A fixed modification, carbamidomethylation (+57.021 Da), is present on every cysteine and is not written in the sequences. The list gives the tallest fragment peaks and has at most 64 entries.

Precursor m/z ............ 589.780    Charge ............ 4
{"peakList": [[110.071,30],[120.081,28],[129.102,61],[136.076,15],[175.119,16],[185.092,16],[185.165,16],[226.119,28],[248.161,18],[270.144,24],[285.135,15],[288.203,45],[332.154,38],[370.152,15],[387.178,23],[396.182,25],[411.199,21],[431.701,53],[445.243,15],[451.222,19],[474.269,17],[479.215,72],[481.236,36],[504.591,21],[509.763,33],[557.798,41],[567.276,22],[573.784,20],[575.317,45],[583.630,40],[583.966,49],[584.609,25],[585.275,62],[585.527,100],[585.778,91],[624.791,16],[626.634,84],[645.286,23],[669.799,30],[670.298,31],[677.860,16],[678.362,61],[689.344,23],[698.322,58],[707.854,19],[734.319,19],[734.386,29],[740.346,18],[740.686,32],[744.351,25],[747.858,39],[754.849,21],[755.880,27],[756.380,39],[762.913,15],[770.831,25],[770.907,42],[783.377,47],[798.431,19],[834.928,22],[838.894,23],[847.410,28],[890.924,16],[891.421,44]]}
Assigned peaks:
585.527,p-NH3^4+
585.778,p-NH3^4+ isotope
626.634,y17^3+
479.215,b4
585.275,p-H2O^4+
698.322,y12^2+
431.701,b8^2+
783.377,y14^2+
288.203,y2
575.317,y5
747.858,y13^2+
332.154,b6^2+
481.236,b9^2+
509.763,y9^2+
740.686,y20^3+ isotope
670.298,b12^2+ isotope
669.799,b12^2+
110.071,immonium H
120.081,immonium F
847.410,y15^2+
396.182,b7^2+
387.178,b7-H2O^2+
838.894,y15-NH3^2+
645.286,b6-H2O
567.276,y10^2+
451.222,a4
734.319,b13^2+
740.346,y20^3+
474.269,y4
890.924,y16^2+
185.092,internal PS
175.119,y1
624.791,y11^2+
445.243,y8^2+
285.135,b2
Proposed peptides:
1. HFGHPSQAVFDDEADKTGELR (confidence 99%)
Mods: none | Intensity explained: 61% | Residues whose order the peaks leave open: G3-H4, A14-K16, G18-E19

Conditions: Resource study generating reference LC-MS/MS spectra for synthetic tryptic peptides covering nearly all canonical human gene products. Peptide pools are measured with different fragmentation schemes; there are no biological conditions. Experimental condition: run type: standard. Fragmentation technique: HCD. Sample: chemically synthesised peptides.